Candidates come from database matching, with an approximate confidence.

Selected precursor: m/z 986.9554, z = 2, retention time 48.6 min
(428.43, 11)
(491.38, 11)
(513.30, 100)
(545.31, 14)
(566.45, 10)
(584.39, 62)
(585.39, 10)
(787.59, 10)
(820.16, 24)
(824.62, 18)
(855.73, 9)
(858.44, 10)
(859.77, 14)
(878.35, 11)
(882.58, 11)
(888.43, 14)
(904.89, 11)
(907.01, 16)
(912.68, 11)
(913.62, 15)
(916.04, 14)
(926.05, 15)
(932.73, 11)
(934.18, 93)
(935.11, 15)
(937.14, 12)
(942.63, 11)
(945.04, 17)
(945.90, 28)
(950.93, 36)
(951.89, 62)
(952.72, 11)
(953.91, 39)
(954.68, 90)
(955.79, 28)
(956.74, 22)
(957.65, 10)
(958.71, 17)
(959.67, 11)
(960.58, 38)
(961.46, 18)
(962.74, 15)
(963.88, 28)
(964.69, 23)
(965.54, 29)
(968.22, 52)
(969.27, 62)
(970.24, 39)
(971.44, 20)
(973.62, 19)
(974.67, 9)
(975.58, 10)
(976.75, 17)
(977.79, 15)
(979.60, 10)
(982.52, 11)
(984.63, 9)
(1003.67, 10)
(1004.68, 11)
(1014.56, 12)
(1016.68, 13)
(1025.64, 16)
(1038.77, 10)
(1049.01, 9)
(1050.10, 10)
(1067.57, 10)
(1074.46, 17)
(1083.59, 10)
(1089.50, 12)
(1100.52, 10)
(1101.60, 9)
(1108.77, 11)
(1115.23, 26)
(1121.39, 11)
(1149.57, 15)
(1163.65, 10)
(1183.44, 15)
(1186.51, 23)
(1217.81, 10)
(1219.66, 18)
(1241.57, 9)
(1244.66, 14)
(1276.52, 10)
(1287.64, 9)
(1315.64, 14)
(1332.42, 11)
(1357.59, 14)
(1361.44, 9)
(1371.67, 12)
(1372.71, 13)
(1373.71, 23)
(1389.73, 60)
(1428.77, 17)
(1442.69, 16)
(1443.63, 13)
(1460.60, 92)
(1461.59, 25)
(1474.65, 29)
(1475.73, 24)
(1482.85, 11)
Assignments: y5 = 513.30 | b5 = 545.31 | y6 = 584.39 | y6 isotope = 585.39 | b8 = 888.43 | b10-H2O = 1100.52 | y12 = 1186.51 | b12 = 1276.52 | y13 = 1315.64 | b13-H2O = 1371.67 | b13 = 1389.73 | y14 = 1428.77 | b14-H2O = 1442.69 | b14-H2O isotope = 1443.63 | b14 = 1460.60 | b14 isotope = 1461.59
Rank 1: [Carbamidomethyl]-DTDGVLETDDTGIAPGSPR, tentative; or DTD[Carbamidomethyl]GVLETDDTGIAPGSPR, speculative; or D[Carbamidomethyl]TDGVLETDDTGIAPGSPR, speculative
Positional isomers that this scan does not fully resolve.
Observed mass: 1971.896 Da

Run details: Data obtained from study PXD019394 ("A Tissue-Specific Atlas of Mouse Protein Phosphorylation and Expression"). Taxonomy: Mus musculus. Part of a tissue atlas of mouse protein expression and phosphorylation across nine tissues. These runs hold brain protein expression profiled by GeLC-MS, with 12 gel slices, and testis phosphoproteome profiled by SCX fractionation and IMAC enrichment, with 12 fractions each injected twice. Recorded for this sample: run type: fraction series; material: brain; extract: whole proteome, in-gel tryptic digest; fraction: 1. The protein sample was treated with trypsin for digestion. The instrument was LTQ Orbitrap, and the fragmentation method was CID. Fragments were measured at unit resolution, so match them within 0.5 m/z.